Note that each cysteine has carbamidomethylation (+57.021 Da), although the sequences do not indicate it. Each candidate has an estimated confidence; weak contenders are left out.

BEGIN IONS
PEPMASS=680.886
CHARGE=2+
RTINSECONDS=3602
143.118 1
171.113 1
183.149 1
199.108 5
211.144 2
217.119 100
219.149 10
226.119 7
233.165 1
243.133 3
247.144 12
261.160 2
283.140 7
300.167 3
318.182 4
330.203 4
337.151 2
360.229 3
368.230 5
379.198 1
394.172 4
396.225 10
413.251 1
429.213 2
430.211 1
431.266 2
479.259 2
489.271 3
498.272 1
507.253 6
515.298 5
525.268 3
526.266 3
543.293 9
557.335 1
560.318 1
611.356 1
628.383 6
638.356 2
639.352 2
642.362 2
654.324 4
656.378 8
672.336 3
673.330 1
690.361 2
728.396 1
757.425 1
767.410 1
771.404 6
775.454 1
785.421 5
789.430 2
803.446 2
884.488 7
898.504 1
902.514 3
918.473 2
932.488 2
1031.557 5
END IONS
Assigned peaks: 217.119 y2, 330.203 y3, 247.144 b2, 360.229 b3, 489.271 b4, 771.404 b7, 884.488 b8, 1031.557 b9, 199.108 y2-18, 757.425 y7-18, 219.149 a2, 143.118 internal GL-28, 171.113 internal GL, 183.149 internal LP-28, 211.144 internal LP, 226.119 internal PQ, 233.165 internal LF-28, 243.133 internal IE, 261.160 internal LF, 283.140 internal PQG, 318.182 internal GLF, 396.225 internal PQGL, 431.266 internal GLFL, 543.293 internal PQGLF, 656.378 internal PQGLFL
Candidates:
  FVIEPQGLFLPT: very strong, 99%
Mods: none | Formula: C67H101N13O17 | Monoisotopic mass: 1359.7438 Da | Matched intensity: 71% | Backbone bonds with an ion: 7 of 11 | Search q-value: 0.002 | From protein: 12S seed storage protein CRB (CRB, P15456) | Measured neutral mass: 1359.757 Da | Termini: one end was not made by the enzyme

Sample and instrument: Sample species: Arabidopsis thaliana. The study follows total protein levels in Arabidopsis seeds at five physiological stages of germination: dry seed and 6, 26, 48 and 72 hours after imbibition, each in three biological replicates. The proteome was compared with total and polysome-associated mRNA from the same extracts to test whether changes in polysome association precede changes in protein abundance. Sample details: strain: Columbia-0; material: germinating seeds; genotype: wild type; extract: total protein, chloroform/methanol precipitation, tryptic digest. Digestion protease: trypsin. MS/MS on Q Exactive HF, fragmentation by HCD.